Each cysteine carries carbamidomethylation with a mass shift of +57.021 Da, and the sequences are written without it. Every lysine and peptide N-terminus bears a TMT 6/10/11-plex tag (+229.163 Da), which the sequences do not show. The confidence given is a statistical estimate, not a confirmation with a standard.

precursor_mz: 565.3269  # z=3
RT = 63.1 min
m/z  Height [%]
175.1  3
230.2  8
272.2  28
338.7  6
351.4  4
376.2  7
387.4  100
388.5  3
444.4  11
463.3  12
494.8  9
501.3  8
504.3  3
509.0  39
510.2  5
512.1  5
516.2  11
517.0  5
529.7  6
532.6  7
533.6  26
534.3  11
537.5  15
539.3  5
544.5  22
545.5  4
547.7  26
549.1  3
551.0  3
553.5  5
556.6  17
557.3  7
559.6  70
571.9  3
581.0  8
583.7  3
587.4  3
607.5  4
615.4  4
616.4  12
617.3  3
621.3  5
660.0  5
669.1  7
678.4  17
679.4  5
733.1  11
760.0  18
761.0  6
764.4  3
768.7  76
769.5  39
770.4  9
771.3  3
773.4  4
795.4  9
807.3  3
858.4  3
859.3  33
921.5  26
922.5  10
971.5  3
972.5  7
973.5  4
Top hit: KADNEGSASK
Reliability: 99%
Calculated monoisotopic mass: 1692.9615 Da
Error: -1.5 ppm
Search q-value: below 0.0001
Precursor neutral mass: 1692.959 Da
Explained peaks: 376.2 is y1 +K; 463.3 is y2 +S; 534.3 is y3 +A; 621.3 is y4 +S; 678.4 is y5 +G; 807.3 is y6 +E; 921.5 is y7 +N; 587.4 is b1 +K; 773.4 is b3 +AD; 387.4 is b3 2+; 444.4 is b4 2+ +N; 509.0 is b5 2+ +E; 537.5 is b6 2+ +G; 581.0 is b7 2+ +S; 616.4 is b8 2+ +A; 660.0 is b9 2+ +S; 516.2 is y3-H2O; 679.4 is y5 M+1; 922.5 is y7 M+1

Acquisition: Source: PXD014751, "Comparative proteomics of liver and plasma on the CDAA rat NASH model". The sample under study is from Rattus norvegicus. Sample conditions: strain: Han Wistar (RjHan:WI); time: 12 weeks on diet; diet: CDAA and CSAA animals mixed in one TMT plex. Proteolysis: trypsin. Peptides were fragmented with CID and the spectra were recorded on Orbitrap Fusion Lumos. Fragment tolerance: 0.5 m/z.